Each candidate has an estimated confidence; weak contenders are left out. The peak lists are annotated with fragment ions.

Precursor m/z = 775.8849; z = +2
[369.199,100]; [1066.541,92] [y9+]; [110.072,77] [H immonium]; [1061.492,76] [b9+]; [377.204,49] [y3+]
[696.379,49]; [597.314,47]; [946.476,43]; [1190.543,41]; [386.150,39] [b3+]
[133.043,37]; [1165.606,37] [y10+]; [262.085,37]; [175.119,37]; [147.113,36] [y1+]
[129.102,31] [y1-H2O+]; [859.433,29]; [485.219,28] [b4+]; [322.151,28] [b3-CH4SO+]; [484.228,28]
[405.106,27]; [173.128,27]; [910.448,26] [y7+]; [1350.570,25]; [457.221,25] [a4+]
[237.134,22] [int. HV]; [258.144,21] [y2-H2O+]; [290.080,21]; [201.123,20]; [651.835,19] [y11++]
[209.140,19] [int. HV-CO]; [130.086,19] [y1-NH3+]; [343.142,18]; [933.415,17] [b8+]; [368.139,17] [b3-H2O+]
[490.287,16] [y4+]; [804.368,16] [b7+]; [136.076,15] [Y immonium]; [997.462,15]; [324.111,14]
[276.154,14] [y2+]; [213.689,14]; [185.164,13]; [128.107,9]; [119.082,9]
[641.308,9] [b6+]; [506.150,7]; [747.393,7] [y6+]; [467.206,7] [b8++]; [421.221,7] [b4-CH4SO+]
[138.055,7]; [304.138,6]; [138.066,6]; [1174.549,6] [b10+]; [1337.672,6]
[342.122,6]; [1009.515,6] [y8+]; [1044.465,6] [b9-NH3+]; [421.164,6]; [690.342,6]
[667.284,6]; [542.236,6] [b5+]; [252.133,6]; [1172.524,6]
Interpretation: M[Oxidation]THVGVYEQITEK, probability 90%
Molecular formula: C67H107N17O23S; Calculated mass: 1549.7446 Da; Precursor mass error: +6.8 ppm; Cleavages seen: 11 of 12; Measured neutral mass: 1549.755 Da

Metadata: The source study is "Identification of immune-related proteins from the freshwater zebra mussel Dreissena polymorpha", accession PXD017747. The sample was taken from Dreissena polymorpha. The study looks for immune proteins of the zebra mussel Dreissena polymorpha by exposing pooled hemolymph ex vivo for 4 h to the protozoan Cryptosporidium parvum or to RNA poly I:C (a virus mimic), against unexposed controls. Hemocytes and plasma were analysed separately by label-free shotgun proteomics, with five replicates per condition and compartment. Peptides were generated by digestion with trypsin. Acquisition instrument: Q Exactive HF.